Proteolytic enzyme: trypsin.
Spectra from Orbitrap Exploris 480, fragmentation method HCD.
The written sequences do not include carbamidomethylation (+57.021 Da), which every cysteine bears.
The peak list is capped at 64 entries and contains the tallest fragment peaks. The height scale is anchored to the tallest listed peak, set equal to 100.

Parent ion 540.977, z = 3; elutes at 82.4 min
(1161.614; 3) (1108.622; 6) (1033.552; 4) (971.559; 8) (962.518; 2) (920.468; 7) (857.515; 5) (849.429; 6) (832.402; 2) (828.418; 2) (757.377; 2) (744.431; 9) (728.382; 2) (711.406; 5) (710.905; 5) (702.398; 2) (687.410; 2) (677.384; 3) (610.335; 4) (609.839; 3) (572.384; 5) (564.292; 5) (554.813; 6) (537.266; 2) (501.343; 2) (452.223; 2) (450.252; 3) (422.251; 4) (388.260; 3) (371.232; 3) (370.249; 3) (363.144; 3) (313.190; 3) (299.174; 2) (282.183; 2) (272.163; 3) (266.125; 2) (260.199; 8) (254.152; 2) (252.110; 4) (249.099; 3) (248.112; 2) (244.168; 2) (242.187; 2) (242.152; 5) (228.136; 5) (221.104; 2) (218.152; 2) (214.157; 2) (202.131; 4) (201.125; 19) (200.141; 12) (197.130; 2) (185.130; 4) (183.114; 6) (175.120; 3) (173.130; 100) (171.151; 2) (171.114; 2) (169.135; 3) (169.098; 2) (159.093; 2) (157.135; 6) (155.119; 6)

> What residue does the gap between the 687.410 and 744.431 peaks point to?
The gap amounts to 57.021; the matching residue is glycine (G) at residue mass 57.021.

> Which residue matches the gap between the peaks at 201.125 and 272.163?
They sit 71.038 apart, and that matches alanine (A) (residue mass 71.037).

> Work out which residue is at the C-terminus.
Lysine, symbol K.

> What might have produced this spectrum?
{"TVALQHNLGDALQLK": 0.99}

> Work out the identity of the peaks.
a(2) = 173.130; b(2) = 201.125; int. NL-CO = 200.141; y(7) = 744.431; y(2) = 260.199; y(9) = 971.559; b(2)-H2O = 183.114; y(10) = 1108.622; int. AL-CO = 157.135; y(10)^2+ = 554.813; y(13)^2+ isotope = 711.406; y(8) = 857.515; y(5) = 572.384; y(13)^2+ = 710.905; int. NL = 228.136; int. LQ = 242.152; y(11)-NH3^2+ = 610.335; int. AL = 185.130; int. HN = 252.110; y(3)-NH3 = 371.232; y(3) = 388.260; y(3)-H2O = 370.249; int. ALQ = 313.190; int. ALQH = 450.252; y(11)-H2O^2+ = 609.839; b(3) = 272.163; b(3)-H2O = 254.152; y(4) = 501.343; a(3) = 244.168; int. VA = 171.114; int. QH = 266.125; y(6) = 687.410; y(13)-NH3^2+ = 702.398; y(2)-H2O = 242.187; int. LQ-CO = 214.157

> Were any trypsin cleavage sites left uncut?
No missed sites.